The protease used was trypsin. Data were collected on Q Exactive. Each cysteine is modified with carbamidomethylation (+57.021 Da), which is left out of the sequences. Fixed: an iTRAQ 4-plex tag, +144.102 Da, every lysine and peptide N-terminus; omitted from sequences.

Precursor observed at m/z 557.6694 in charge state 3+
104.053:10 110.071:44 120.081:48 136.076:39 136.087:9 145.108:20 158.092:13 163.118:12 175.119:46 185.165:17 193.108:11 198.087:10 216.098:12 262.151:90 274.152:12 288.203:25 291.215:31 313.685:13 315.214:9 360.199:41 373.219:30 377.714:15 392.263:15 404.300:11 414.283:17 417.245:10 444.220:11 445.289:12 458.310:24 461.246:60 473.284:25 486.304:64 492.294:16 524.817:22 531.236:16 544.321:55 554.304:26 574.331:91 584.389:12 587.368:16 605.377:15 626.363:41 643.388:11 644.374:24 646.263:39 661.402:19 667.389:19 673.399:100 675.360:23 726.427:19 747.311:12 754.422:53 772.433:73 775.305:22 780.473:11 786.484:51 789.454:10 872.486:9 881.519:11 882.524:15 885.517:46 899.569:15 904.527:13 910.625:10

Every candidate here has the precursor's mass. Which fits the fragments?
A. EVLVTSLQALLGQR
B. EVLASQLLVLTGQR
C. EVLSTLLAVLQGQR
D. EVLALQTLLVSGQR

B - EVLASQLLVLTGQR.

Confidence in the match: very high
Fragment assignments: 145.108 = cleaved tag, 158.092 = y1-NH3, 175.119 = y1, 198.087 = SQ-H2O internal, 216.098 = SQ internal, 274.152 = b1, 360.199 = y3, 373.219 = b2, 444.220 = y4-NH3, 458.310 = a3, 461.246 = y4, 486.304 = b3, 574.331 = y5, 626.363 = b5-H2O, 644.374 = b5, 673.399 = y6, 754.422 = b6-H2O, 772.433 = b6, 786.484 = y7, 885.517 = b7, 899.569 = y8